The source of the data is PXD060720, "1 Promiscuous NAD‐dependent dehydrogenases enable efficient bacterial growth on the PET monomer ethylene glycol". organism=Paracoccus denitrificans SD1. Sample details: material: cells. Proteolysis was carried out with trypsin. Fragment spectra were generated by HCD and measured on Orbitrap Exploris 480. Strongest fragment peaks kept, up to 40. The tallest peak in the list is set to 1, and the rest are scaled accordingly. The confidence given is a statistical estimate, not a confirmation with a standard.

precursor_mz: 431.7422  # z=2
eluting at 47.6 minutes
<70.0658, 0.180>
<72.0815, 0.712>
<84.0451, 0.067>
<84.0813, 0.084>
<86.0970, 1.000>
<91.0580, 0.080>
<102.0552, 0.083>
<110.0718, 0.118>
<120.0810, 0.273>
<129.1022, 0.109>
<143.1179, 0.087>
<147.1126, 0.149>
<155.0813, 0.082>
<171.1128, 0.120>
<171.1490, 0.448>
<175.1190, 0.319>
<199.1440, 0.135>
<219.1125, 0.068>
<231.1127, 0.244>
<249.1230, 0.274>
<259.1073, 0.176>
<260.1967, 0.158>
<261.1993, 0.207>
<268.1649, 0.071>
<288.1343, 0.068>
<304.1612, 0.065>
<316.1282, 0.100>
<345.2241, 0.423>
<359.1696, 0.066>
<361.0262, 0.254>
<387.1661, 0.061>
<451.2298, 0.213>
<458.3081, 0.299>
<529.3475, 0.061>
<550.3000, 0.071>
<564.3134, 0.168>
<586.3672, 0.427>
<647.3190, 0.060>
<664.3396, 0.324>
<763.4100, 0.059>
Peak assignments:
m/z 175.1190: y1 +R
m/z 345.2241: y3 +GL
m/z 458.3081: y4 +I
m/z 529.3475: y5 +A
m/z 586.3672: y6 +G
m/z 259.1073: b2-H2O
m/z 316.1282: b3-H2O
m/z 387.1661: b4-H2O
m/z 102.0552: a1
m/z 249.1230: a2
m/z 143.1179: internal-IG-CO
m/z 171.1128: internal-IG
m/z 84.0451: immonium E-H2O
m/z 86.0970: immonium L/I
m/z 120.0810: immonium F
Suggested sequence: EFGAIGLR
Confidence: 99%
Mods: none; Chemical formula: C39H63N11O11; Error: -1.2 ppm; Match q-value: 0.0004; Precursor neutral mass: 861.470 Da